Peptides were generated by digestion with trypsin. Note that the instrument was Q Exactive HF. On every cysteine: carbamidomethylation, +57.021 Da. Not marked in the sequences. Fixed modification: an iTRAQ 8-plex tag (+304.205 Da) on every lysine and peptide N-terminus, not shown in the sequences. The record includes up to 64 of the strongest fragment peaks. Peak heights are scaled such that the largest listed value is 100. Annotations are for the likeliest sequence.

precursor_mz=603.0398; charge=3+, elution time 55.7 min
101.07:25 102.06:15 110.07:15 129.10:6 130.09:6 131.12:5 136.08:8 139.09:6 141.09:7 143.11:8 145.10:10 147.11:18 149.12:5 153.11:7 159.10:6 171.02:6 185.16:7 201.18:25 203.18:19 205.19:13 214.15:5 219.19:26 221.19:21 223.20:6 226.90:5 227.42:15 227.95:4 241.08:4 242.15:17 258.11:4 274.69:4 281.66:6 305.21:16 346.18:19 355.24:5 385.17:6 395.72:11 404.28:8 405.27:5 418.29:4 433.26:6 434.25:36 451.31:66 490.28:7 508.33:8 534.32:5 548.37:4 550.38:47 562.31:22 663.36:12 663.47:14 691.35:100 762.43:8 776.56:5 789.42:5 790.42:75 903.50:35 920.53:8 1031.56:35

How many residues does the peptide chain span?
10 residues long.

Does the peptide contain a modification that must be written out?
Modifications to report: none.

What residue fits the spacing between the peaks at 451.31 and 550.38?
Between the peaks lies a gap of 99.07, matching valine (V), for which the residue mass is 99.07.

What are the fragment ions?
y1: 451.31
y2: 550.38
y3: 663.47
y4: 776.56
b1: 434.25
b2: 562.31
b3: 691.35
b4: 790.42
b5: 903.50
b6: 1031.56
a2: 534.32
a3: 663.36
a4: 762.43
internal LQ-CO: 214.15
internal LQ: 242.15
imm. Q: 101.07
imm. E: 102.06
cleaved tag: 305.21

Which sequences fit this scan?
EQEVLQLLVK
ID confidence: 0.99
Next best: -

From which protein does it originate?
Ankyrin repeat domain-containing protein 50 (A0A8C2SB68), residues 504 to 513 (other genes whose proteins hold it: 1).